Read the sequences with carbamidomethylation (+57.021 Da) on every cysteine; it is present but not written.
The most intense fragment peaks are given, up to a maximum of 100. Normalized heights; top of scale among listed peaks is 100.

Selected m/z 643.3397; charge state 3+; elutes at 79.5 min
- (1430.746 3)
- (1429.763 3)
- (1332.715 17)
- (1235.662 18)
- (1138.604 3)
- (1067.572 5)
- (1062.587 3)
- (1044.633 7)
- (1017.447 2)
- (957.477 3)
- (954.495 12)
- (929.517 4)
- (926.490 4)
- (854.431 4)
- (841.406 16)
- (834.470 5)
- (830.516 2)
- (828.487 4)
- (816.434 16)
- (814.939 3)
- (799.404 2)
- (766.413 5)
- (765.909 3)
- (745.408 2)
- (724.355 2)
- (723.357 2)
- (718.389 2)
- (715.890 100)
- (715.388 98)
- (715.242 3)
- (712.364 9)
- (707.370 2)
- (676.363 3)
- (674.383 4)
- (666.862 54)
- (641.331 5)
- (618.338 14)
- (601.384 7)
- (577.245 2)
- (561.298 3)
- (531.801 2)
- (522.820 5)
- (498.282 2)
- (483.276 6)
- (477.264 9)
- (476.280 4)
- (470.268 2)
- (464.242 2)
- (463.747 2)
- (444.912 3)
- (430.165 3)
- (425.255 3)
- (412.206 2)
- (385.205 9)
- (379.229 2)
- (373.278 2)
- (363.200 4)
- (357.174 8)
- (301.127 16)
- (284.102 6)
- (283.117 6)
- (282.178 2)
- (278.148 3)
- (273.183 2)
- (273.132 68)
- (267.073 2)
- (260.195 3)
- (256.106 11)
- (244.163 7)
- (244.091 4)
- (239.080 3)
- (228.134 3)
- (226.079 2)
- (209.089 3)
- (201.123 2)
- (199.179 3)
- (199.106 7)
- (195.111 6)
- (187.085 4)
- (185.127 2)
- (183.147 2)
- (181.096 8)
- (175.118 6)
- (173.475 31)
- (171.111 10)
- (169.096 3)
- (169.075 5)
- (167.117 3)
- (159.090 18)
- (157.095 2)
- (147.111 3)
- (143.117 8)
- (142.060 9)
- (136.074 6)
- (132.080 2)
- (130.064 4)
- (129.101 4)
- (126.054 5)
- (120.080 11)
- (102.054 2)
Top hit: NWPTPPPALIEASEHLR, 99%
Elemental formula: C88H134N24O25; Calculated mass: 1926.9952 Da; Matched intensity: 65%; Observed mass: 1926.997 Da; Residues whose order the peaks leave open: N1-W2, S13-E14, H15-L16
Ions assigned: imm(E) at 102.054 | imm(W) at 159.090 | internal-PP-CO at 167.117 | internal-PA at 169.096 | internal-PT-CO at 171.111 | y1+ at 175.118 | internal-PT-H2O at 181.096 | internal-AL at 185.127 | internal-PP at 195.111 | internal-PT at 199.106 | a2+ at 273.132 | internal-PAL at 282.178 | b2-H2O+ at 283.117 | b2-NH3+ at 284.102 | b2+ at 301.127 | internal-PPPA at 363.200 | internal-PPAL at 379.229 | y7-H2O++ at 412.206 | y3+ at 425.255 | internal-PPPAL at 476.280 | y10-NH3++ at 561.298 | y11++ at 618.338 | y5+ at 641.331 | y12++ at 666.862 | y6+ at 712.364 | y13++ at 715.388 | y13++ isotope at 715.890 | y14++ at 765.909 | y14++ isotope at 766.413 | y7+ at 841.406 | y8+ at 954.495 | b9-NH3+ at 957.477 | y9+ at 1067.572 | y10+ at 1138.604 | y11+ at 1235.662 | y12+ at 1332.715 | y13+ at 1429.763

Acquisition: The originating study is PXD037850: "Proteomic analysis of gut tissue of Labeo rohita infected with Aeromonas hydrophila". Sample organism: Labeo rohita. Sample conditions: material: intestine tissue; treatment: vehicle (PBS injection); time: 48 hours post infection. The digest was prepared with trypsin. The instrument was Orbitrap Fusion, and the fragmentation method was HCD.